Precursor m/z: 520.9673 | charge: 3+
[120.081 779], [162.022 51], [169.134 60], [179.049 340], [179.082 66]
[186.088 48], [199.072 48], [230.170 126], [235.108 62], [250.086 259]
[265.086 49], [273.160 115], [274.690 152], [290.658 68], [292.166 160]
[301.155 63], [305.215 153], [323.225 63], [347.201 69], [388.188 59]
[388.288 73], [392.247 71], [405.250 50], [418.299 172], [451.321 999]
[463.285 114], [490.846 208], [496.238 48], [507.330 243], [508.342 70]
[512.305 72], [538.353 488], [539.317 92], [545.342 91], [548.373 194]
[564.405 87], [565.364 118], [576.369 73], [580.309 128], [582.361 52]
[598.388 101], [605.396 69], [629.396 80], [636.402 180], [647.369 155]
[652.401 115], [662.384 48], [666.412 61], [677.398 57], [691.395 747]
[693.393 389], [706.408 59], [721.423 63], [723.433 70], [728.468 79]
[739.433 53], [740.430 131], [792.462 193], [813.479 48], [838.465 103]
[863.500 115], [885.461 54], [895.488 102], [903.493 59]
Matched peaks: 451.32 (y1), 538.35 (y2), 666.41 (y3), 723.43 (y4), 392.25 (b1), 463.29 (b2), 576.37 (b3), 691.40 (b4), 838.47 (b5), 895.49 (b6), 706.41 (y4-17), 548.37 (a3), 186.09 (GQ internal), 120.08 (immonium F), 305.22 (tag ion)
First choice: [+304.2071]-SALDFGQSK[+304.2071] - 0.99
Modifications: a TMTpro tag on the N-terminus and a TMTpro tag on K9 | Formula: C57[13C]14H115N13[15N]4O21 | Calculated mass: 1559.8805 Da | Precursor error: -0.2 ppm | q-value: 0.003 | Species: Mus musculus | Precursor neutral mass: 1559.880 Da | Order not fixed by the main ion series: none

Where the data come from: The sample was obtained from Mus musculus. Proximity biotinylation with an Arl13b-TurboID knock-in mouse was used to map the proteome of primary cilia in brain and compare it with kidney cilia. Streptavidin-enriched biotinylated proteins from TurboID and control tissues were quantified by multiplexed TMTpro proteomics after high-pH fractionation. The enzyme used for digestion was trypsin. Peptides were fragmented with HCD.